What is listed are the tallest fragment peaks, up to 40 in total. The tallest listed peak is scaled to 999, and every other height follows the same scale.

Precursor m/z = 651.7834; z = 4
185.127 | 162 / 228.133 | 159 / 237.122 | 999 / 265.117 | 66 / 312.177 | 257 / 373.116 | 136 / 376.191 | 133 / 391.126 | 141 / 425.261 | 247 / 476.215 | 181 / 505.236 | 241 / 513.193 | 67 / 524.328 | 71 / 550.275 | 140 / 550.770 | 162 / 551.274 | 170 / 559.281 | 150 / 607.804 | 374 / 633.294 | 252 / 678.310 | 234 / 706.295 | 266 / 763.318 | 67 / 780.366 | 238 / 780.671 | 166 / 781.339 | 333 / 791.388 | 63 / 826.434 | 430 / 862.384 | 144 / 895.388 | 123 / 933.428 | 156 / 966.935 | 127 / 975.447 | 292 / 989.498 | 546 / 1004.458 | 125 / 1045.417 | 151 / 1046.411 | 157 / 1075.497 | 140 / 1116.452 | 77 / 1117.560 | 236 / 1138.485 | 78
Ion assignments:
376.191,y3 +SNR
505.236,y4 +E
633.294,y5 +Q
780.366,y6 +F
895.388,y7 +D
1138.485,y9 +NE
862.384,y14(2+)
975.447,y16(2+) +PE
780.671,y19(3+) +C(+71.04)SE
265.117,b2 +TY
966.935,y16-NH3(2+)
237.122,a2
373.116,int C(+71.04)SE-H2O
391.126,int C(+71.04)SE
Best candidate: TYC(+71.04)SEPEKVDKDNEDFQESNR
Probability: 0.90
Mods: propionamide on C3 | Molecular formula: C107H162N30O44S | Calculated monoisotopic mass: 2603.1082 Da | Precursor error: -1.4 ppm | Matched intensity: 38% | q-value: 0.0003 | From protein: Ceruloplasmin (CP, P00450) | Protein positions: 238-258 | Measured neutral mass: 2603.104 Da | Order taken from the database: T1-Y2, C3-E5, P6-E7, K8-D12, N13-E14, S19-R21

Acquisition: Organism of origin: Homo sapiens. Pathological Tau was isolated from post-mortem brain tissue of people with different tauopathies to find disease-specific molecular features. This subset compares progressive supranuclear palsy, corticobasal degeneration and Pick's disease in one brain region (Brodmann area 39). Recorded for this sample: material: brain tissue, Brodmann area 39; extract: sarkosyl-insoluble fraction; clinical group: corticobasal degeneration. Protease used: trypsin. The instrument was Q Exactive HF, and the fragmentation method was HCD.